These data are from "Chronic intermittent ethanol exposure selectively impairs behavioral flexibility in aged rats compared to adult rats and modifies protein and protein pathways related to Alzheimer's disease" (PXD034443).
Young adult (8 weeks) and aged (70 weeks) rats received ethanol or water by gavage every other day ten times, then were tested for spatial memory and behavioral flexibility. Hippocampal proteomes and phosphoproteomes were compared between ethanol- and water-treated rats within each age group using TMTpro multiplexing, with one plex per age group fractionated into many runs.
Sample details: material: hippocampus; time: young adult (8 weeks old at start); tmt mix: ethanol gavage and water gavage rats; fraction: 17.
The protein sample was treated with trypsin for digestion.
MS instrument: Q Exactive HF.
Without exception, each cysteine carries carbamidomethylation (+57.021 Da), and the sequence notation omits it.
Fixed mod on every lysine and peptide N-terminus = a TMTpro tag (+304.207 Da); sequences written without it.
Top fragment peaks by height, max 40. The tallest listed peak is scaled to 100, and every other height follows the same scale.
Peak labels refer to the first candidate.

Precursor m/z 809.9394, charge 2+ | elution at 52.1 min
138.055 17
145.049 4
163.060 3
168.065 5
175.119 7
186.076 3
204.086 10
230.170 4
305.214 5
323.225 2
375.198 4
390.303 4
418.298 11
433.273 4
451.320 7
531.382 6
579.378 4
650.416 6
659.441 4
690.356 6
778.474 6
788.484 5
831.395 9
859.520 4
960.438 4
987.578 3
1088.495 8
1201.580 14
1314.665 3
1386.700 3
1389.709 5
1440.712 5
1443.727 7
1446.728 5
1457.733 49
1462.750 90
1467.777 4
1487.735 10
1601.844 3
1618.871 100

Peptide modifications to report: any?
Modifications to report: none.

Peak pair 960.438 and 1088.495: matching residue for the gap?
Gap of 128.057 observed, consistent with residue mass 128.059 for glutamine (Q).

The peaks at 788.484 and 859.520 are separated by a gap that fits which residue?
Gap of 71.036 observed, consistent with residue mass 71.037 for alanine (A).

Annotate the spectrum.
175.119 (y(1)); 375.198 (y(3)); 831.395 (y(7)); 960.438 (y(8)); 1088.495 (y(9)); 1201.580 (y(10)); 418.298 (b(1)); 531.382 (b(2)); 659.441 (b(3)); 788.484 (b(4)); 859.520 (b(5)); 987.578 (b(6)); 390.303 (a(1)); 1618.871 (parent); 305.214 (whole tag)

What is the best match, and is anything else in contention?
- LIQEAQQEAER (0.99)